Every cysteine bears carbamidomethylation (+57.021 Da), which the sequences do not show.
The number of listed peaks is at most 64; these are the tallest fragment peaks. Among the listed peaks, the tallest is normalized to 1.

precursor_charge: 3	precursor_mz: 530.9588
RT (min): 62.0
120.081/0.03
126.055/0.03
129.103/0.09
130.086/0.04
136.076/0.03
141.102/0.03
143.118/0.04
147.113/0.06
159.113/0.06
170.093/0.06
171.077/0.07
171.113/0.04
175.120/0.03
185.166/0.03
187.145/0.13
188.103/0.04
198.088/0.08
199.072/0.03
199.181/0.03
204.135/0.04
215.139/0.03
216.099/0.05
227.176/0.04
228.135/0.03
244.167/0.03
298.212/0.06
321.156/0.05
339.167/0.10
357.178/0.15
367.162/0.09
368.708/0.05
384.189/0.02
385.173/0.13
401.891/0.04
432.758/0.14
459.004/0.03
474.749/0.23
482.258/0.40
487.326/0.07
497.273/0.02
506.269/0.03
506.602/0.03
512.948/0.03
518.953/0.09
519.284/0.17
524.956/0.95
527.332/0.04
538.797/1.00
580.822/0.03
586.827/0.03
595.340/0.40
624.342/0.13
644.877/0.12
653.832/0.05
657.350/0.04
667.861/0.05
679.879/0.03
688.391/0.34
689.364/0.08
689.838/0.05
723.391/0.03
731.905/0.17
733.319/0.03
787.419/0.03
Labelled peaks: 129.103 = y1-H2O, 130.086 = y1-NH3, 136.076 = imm Y, 147.113 = y1, 188.103 = a2, 198.088 = b2-H2O, 199.072 = b2-NH3, 216.099 = b2, 384.189 = b4-H2O, 385.173 = b4-NH3, 432.758 = y6²⁺, 497.273 = b5-H2O, 524.956 = precursor-H2O³⁺, 538.797 = y8²⁺, 586.827 = y9-NH3²⁺, 595.340 = y9²⁺, 644.877 = y10²⁺, 679.879 = y11-NH3²⁺, 688.391 = y11²⁺, 723.391 = y12-NH3²⁺, 731.905 = y12²⁺
Leading candidate: QSSVIPDREYLRK
Match confidence: 99%
Elemental formula: C69H115N21O22
Monoisotopic mass: 1589.8526 Da
Precursor error: +1.3 ppm
Explained intensity: 57%
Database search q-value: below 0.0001
Stretches of unproven order: P6-D7, R8-R12

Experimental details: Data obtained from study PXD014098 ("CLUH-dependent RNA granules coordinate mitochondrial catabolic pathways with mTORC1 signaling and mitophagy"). Species of origin: Mus musculus. The proteins were cleaved with trypsin. Acquisition: HCD on Q Exactive.